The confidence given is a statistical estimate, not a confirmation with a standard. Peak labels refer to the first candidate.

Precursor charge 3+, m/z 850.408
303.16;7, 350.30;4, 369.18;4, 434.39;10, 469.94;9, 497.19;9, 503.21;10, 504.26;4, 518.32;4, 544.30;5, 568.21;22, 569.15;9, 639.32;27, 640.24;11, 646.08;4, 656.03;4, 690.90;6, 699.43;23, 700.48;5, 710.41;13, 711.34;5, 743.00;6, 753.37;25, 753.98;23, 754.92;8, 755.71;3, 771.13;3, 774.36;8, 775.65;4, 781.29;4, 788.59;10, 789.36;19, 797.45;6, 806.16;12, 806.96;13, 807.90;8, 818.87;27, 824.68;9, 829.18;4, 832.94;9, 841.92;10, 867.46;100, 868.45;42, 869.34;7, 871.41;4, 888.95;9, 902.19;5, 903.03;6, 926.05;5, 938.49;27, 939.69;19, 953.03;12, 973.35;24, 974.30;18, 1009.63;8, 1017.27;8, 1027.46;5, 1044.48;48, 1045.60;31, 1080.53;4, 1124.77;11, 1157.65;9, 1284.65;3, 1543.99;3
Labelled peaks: 350.30 y6++; 434.39 y8++; 469.94 y9++; 503.21 y4; 504.26 y4 isotope; 518.32 b4; 699.43 y6; 700.48 y6 isotope; 753.37 y15++ or y7-NH3; 771.13 b14++; 774.36 b6; 789.36 y16++; 797.45 b15-H2O++; 806.16 b15++; 824.68 y17++; 832.94 b16-H2O++; 841.92 b16++; 867.46 y8; 868.45 y8 isotope; 888.95 y18++; 926.05 b18++; 938.49 y9; 939.69 y9 isotope; 973.35 b8; 974.30 b8 isotope; 1009.63 y10; 1027.46 b9-NH3; 1044.48 b9; 1045.60 b9 isotope; 1080.53 y21++
Peptide candidates:
1. [Acetyl]-MESQQQQAAPAAEQAAPAPVAEQR	99%
Calculated monoisotopic mass: 2548.1976 Da | Explained intensity: 63% | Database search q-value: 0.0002 | From protein: proline--tRNA ligase (PAPYR_8004, A0ABQ8UBN1) | Precursor neutral mass: 2548.202 Da

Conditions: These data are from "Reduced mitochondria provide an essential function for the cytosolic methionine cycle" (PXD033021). Sample origin: Paratrimastix pyriformis. Sample details: material: cells; tmt channels: differential centrifugation subcellular fractions (LOPIT). The peptides result from digestion with trypsin. For these measurements the instrument was Orbitrap Fusion and fragmentation was done by CID. Fragment masses are of low resolution, good to about 0.5 m/z.